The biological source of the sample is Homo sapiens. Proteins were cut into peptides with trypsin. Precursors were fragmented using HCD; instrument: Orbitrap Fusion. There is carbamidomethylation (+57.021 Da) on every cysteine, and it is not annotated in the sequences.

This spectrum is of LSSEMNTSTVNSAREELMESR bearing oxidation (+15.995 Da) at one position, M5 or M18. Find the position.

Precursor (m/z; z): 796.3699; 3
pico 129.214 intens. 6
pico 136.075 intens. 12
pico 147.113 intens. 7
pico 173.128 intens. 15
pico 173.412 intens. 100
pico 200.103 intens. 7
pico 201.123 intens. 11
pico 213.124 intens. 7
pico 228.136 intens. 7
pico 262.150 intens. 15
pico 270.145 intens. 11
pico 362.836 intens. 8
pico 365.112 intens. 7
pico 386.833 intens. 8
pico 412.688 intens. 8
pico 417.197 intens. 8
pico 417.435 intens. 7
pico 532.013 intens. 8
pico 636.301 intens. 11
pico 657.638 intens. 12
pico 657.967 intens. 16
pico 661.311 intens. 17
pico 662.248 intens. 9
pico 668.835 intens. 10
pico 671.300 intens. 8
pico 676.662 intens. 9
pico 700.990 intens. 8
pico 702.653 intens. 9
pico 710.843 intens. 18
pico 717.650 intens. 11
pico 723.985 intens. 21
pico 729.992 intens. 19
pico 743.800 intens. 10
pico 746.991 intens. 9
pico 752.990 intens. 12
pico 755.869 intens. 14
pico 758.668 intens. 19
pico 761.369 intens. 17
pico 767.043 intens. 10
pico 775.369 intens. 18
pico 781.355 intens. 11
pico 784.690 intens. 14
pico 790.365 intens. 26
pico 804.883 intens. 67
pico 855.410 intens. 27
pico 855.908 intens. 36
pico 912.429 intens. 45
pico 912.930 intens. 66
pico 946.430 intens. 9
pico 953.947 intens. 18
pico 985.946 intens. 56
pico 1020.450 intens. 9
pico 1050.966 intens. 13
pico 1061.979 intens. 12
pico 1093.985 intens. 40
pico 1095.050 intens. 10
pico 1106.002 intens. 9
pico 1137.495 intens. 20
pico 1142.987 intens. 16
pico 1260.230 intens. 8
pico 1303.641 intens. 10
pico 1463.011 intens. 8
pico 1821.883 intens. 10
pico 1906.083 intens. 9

The fragment evidence, y14++ at 804.883, y15++ at 855.410 and y16++ at 912.429, agrees with M5 but not with M18. LSSEM(+15.99)NTSTVNSAREELMESR, with M5 as the site.

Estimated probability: 0.99
Ion assignments: 173.128 a2+, 201.123 b2+, 262.150 y2+, 270.145 b3-H2O+, 417.197 b4+, 661.311 y11++, 710.843 y12++, 758.668 y20+++, 761.369 y13++, 790.365 precursor-H2O+++, 804.883 y14++, 855.410 y15++, 855.908 y15++ iso1, 912.429 y16++, 912.930 y16++ iso1, 953.947 y17-CH4SO++, 985.946 y17++, 1061.979 y19-CH4SO++, 1093.985 y19++, 1137.495 y20++